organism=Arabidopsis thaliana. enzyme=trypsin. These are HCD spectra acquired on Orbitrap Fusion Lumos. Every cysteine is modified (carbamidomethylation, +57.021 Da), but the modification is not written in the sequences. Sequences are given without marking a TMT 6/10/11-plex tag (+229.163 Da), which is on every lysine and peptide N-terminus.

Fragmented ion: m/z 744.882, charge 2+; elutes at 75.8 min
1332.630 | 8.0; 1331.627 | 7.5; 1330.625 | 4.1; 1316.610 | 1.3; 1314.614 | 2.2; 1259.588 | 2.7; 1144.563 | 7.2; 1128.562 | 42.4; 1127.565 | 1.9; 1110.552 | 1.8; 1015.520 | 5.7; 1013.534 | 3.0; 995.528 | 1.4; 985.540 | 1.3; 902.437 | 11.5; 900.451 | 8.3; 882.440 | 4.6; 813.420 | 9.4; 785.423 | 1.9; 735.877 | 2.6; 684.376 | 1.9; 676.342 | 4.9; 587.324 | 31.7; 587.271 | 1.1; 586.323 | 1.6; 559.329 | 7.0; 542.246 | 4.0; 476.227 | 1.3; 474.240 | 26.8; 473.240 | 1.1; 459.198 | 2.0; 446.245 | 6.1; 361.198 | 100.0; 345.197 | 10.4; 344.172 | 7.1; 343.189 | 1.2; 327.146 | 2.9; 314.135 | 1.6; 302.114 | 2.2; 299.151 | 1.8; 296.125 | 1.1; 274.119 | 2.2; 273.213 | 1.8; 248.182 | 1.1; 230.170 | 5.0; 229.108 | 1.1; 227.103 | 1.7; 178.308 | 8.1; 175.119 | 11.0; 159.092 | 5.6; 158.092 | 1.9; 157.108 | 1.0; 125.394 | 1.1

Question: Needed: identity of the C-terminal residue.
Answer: Arginine (R).

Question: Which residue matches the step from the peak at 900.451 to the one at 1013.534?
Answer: A gap of 113.083 fits leucine or isoleucine (L/I), residue mass 113.084.

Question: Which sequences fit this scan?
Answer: DELPESIDWR
Reliability: firm, 99%
Also possible: none

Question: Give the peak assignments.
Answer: 361.198 (y2+), 1128.562 (b8+), 587.324 (b3+), 474.240 (b2+), 902.437 (y7+), 175.119 (y1+), 345.197 (b1+), 813.420 (b5+), 900.451 (b6+), 1144.563 (y9+), 344.172 (y2-NH3+), 559.329 (a3+), 446.245 (a2+), 1015.520 (y8+), 159.092 (imm(W)), 230.170 (whole tag), 676.342 (y5+), 882.440 (b6-H2O+), 542.246 (int(PESID)), 1013.534 (b7+), 735.877 (p-H2O++), 302.114 (int(DW)), 274.119 (int(DW-CO)), 459.198 (y3-NH3+), 158.092 (y1-NH3+), 785.423 (a5+), 684.376 (b4+), 1110.552 (b8-H2O+), 227.103 (int(PE)), 314.135 (int(PES)), 995.528 (b7-H2O+), 476.227 (y3+), 985.540 (a7+), 343.189 (y2-H2O+), 296.125 (int(PES-H2O)), 157.108 (y1-H2O+)

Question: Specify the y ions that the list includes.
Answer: y1, y2, y3, y5, y7, y8 and y9.